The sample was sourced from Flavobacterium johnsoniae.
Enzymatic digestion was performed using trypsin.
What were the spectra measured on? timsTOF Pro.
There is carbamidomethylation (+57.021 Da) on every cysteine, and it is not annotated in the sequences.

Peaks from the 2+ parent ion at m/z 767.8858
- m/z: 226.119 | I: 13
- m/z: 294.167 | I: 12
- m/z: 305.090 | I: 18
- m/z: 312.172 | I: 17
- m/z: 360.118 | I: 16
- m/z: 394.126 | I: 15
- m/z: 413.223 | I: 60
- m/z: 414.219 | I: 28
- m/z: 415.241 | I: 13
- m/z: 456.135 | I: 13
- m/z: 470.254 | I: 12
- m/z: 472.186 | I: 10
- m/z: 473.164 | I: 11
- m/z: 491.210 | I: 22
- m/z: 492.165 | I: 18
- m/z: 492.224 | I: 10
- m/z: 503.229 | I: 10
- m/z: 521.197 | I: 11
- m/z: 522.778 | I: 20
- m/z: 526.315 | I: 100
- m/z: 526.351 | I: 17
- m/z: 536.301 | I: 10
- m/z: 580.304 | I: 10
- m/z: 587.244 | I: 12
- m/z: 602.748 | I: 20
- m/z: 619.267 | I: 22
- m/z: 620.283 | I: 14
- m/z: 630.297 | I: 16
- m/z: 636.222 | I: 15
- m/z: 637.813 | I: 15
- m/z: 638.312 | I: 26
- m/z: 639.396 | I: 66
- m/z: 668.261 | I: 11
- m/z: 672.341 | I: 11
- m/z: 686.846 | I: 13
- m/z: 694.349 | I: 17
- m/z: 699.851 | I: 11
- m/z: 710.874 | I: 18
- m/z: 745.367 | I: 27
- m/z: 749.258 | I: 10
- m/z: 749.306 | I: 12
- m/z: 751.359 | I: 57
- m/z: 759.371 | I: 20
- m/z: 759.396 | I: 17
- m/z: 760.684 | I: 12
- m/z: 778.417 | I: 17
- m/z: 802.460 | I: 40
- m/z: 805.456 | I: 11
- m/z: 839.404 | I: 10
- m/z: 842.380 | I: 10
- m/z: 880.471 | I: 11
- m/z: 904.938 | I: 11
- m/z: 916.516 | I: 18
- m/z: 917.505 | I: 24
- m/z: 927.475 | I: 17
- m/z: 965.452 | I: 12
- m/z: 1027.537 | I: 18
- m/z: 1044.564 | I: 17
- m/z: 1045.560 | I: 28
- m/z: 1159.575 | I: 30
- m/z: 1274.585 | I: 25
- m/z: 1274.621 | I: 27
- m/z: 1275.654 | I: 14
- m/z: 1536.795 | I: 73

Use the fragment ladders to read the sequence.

For the precursor at m/z 767.8858 in charge state 2+, the neutral mass is 1533.757 Da.

Starting from water plus a proton (19.018), the y series reads from the C-terminus:
y2 312.172: +293.154 = a mass that would fit H + R
y3 413.223: +101.051 = T
y4 526.315: +113.092 = L/I
y5 639.396: +113.081 = L/I
y6 802.460: +163.064 = Y
y7 916.516: +114.056 = N
y8 1044.564: +128.048 = Q
y9 1159.575: +115.011 = D
y10 1274.621: +115.046 = D
MH+ exceeds the last y ion by 260.14, corresponding to a mass that would fit F + L/I

The b ions, taken from the N-terminus, build up from a proton (1.007):
b(n) 491.210: +490.203 = residues not identified by this step
b(n) 619.267: +128.057 = Q

The steps fix [260.14 Da]DDQNYLLT[293.154 Da], where a mass stands for residues that they leave open. Any L could be I.

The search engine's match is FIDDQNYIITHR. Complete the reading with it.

260.14: FI, 260.152 by calculation
293.154: HR, 293.160 by calculation
Whole peptide: calculated 1533.758 Da, measured 1533.757.

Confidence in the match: very strong
What each peak is: 294.167 [y2-H2O], 312.172 [y2], 413.223 [y3], 473.164 [int(DDQN)], 491.210 [b4], 521.197 [int(DQNY)], 522.778 [y8²⁺], 526.315 [y4], 580.304 [y9²⁺], 619.267 [b5], 637.813 [y10²⁺], 639.396 [y5], 694.349 [y11²⁺], 759.371 [precursor-NH3²⁺], 802.460 [y6], 916.516 [y7], 1027.537 [y8-NH3], 1044.564 [y8], 1159.575 [y9], 1274.621 [y10]